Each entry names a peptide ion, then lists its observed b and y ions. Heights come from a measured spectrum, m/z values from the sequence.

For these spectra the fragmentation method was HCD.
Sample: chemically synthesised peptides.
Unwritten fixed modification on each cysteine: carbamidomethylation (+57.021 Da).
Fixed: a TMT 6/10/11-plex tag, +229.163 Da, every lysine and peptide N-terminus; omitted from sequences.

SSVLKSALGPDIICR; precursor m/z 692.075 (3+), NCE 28
(175.119, 200) y1|(317.202, 57) b1|
(335.150, 43) y2|(404.234, 43) b2|
(448.234, 29) y3|(487.326, 243) b5^2+|
(503.303, 57) b3|(530.842, 143) b6^2+|
(561.318, 457) y4|(566.361, 371) b7^2+|
(616.387, 29) b4|(622.903, 528) b8^2+|
(651.413, 285) b9^2+|(729.919, 100) y11^2+|
(757.453, 999) b11^2+|(773.397, 114) y6|
(786.461, 100) y12^2+|(813.995, 243) b12^2+|
(830.419, 214) y7|(835.995, 43) y13^2+|
(870.537, 157) b13^2+|(879.511, 57) y14^2+|
(943.503, 114) y8|(950.553, 128) b14^2+|
(1014.540, 43) y9|(1101.572, 57) y10

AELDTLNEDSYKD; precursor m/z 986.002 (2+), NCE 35
(301.207, 410) b1|(430.250, 779) b2|
(491.303, 330) y2|(543.334, 240) b3|
(654.366, 160) y3|(658.361, 999) b4|
(741.398, 749) y4|(759.409, 340) b5|
(856.425, 200) y5|(872.493, 200) b6|
(919.483, 150) b12^2+|(1099.510, 180) y7|
(1115.578, 100) b8|(1212.595, 130) y8|
(1230.605, 270) b9|(1313.642, 240) y9|
(1317.637, 70) b10|(1428.669, 80) y10|
(1480.700, 40) b11|(1541.753, 50) y11|
(1670.796, 20) y12

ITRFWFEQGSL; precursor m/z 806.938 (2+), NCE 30
(132.102, 80) y1|(219.134, 160) y2|
(343.254, 200) b1|(404.214, 100) y4|
(467.279, 110) b5^2+|(540.813, 90) b6^2+|
(600.403, 80) b3|(605.335, 719) b7^2+|
(669.364, 779) b8^2+|(697.875, 619) b9^2+|
(741.391, 999) b10^2+|(747.471, 70) b4|
(933.551, 70) b5|(1080.619, 130) b6|
(1209.662, 200) b7|(1270.621, 160) y10|
(1337.720, 110) b8|(1394.742, 70) b9

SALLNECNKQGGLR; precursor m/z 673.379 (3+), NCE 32
(175.119, 928) y1|(288.203, 36) y2|
(317.202, 178) b1|(345.224, 24) y3|
(388.239, 274) b2|(402.246, 155) y4|
(444.285, 119) y6^2+|(501.323, 606) b3|
(530.305, 131) y5|(581.322, 690) y8^2+|
(614.407, 392) b4|(645.843, 119) y9^2+|
(702.864, 238) y10^2+|(728.450, 285) b5|
(744.916, 333) b9^2+|(759.406, 345) y11^2+|
(808.945, 285) b10^2+|(815.948, 274) y12^2+|
(837.456, 131) b11^2+|(851.467, 416) y13^2+|
(857.493, 333) b6|(865.967, 392) b12^2+|
(922.509, 999) b13^2+|(1001.605, 71) y7|
(1017.524, 48) b7|(1161.636, 48) y8|
(1290.679, 59) y9|(1404.722, 71) y10

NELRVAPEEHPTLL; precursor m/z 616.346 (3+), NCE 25
(132.102, 10) y1|(245.186, 70) y2|
(344.213, 10) b1|(346.234, 10) y3|
(371.724, 20) b4^2+|(443.286, 340) y4|
(456.777, 20) b6^2+|(473.256, 130) b2|
(569.825, 130) b8^2+|(580.345, 30) y5|
(634.346, 260) b9^2+|(687.891, 120) y12^2+|
(702.875, 999) b10^2+|(709.388, 30) y6|
(801.925, 20) b12^2+|(1267.684, 20) b9

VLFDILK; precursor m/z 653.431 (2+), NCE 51
(329.239, 999) b1|(376.276, 390) y1|
(442.323, 340) b2|(489.360, 170) y2|
(589.391, 80) b3|(602.444, 80) y3|
(704.418, 440) b4|(717.471, 30) y4|
(817.502, 10) b5|(864.539, 10) y5

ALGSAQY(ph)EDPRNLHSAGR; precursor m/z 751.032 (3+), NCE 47
(175.119, 270) y1|(232.140, 60) y2|
(301.207, 430) b1|(303.178, 80) y3|
(390.210, 230) y4|(414.291, 190) b2|
(455.752, 50) y8^2+|(471.313, 200) b3|
(504.278, 999) y9^2+|(527.268, 210) y5|
(558.345, 270) b4|(629.382, 180) b5|
(640.353, 100) y6|(754.395, 230) y7|
(757.441, 130) b6|(1007.549, 30) y9|
(1244.540, 50) b9

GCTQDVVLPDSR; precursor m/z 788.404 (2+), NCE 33
(175.119, 60) y1|(262.151, 999) y2|
(287.192, 30) b1|(447.222, 30) b2|
(474.231, 100) y4|(548.270, 30) b3|
(587.315, 40) y5|(676.329, 30) b4|
(686.383, 30) y6|(785.452, 170) y7|
(791.356, 330) b5|(890.424, 130) b6|
(900.479, 20) y8|(989.492, 160) b7|
(1028.537, 10) y9|(1102.576, 130) b8|
(1129.585, 10) y10|(1314.656, 120) b10

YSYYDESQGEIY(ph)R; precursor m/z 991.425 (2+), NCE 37
(175.119, 669) y1|(393.234, 829) b1|
(418.149, 180) y2|(480.266, 669) b2|
(531.233, 340) y3|(643.329, 460) b3|
(660.275, 50) y4|(717.297, 310) y5|
(806.392, 340) b4|(921.419, 999) b5|
(932.387, 360) y7|(1050.462, 350) b6|
(1061.430, 420) y8|(1137.494, 170) b7|
(1176.457, 150) y9|(1265.552, 90) b8|
(1322.574, 100) b9|(1339.520, 130) y10|
(1451.616, 210) b10|(1502.583, 120) y11|
(1564.700, 60) b11|(1589.616, 230) y12|
(1807.730, 100) b12

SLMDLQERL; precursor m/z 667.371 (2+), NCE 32
(132.102, 20) y1|(288.203, 170) y2|
(317.202, 150) b1|(417.246, 30) y3|
(430.286, 110) b2|(545.304, 110) y4|
(561.327, 110) b3|(601.824, 290) b8^2+|
(658.388, 929) y5|(676.354, 999) b4|
(773.415, 50) y6|(789.438, 160) b5|
(904.456, 90) y7|(917.496, 130) b6|
(1017.540, 90) y8|(1046.539, 110) b7